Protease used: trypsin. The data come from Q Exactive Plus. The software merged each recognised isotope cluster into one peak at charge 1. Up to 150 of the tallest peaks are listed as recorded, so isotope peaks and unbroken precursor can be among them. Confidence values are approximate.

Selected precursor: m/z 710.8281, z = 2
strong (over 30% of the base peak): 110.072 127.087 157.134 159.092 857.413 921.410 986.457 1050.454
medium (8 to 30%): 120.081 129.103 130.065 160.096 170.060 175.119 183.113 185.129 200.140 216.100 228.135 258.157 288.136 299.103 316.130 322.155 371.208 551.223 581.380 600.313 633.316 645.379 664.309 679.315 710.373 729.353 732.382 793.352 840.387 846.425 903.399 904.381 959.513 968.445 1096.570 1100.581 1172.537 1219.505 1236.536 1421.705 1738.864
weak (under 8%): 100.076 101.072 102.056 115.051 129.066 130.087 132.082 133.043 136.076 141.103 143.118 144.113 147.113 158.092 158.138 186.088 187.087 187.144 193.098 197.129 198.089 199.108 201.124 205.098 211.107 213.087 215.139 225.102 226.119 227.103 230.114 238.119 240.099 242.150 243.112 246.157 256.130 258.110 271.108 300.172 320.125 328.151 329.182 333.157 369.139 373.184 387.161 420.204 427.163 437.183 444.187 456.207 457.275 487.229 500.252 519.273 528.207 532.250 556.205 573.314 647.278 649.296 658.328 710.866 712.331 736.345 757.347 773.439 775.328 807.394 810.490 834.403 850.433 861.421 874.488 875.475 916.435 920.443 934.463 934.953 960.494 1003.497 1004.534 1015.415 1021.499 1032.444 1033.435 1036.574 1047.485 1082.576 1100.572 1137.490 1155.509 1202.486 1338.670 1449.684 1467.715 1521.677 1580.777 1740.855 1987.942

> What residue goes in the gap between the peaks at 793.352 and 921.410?
The observed gap, 128.058, agrees with the residue mass of glutamine (Q), 128.059.

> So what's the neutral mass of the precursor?
In daltons, 1419.642, from (m/z − 1.00728) × 2.

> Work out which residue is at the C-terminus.
Arginine (R).

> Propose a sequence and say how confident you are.
AIWEQELNDM(+15.99)R
Confidence in the match: very high, 99%

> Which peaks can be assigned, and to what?
Imm-Q: 101.072
Imm-E: 102.056
a2: 157.134
y1-NH3: 158.092
a2 13C: 158.138
Imm-W: 159.092
Imm-W 13C: 160.096
y1: 175.119
b2: 185.129
y2-CH4SO: 258.157
y2: 322.155
b3: 371.208
y3-CH4SO: 373.184
y3: 437.183
internal WEQ: 444.187
y4-CH4SO: 487.229
b4: 500.252
y4: 551.223
y5-CH4SO: 600.313
y5-NH3: 647.278
y5: 664.309
a6: 729.353
b6: 757.347
y6: 793.352
y7-CH4SO: 857.413
y7-H2O: 903.399
y7-NH3: 904.381
y7: 921.410
y8-CH4SO: 986.457
y8-H2O: 1032.444
y8-NH3: 1033.435
y8: 1050.454
y9-CH4SO: 1172.537
y9-NH3: 1219.505
y9: 1236.536

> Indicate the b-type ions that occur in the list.
b2, b3, b4 and b6.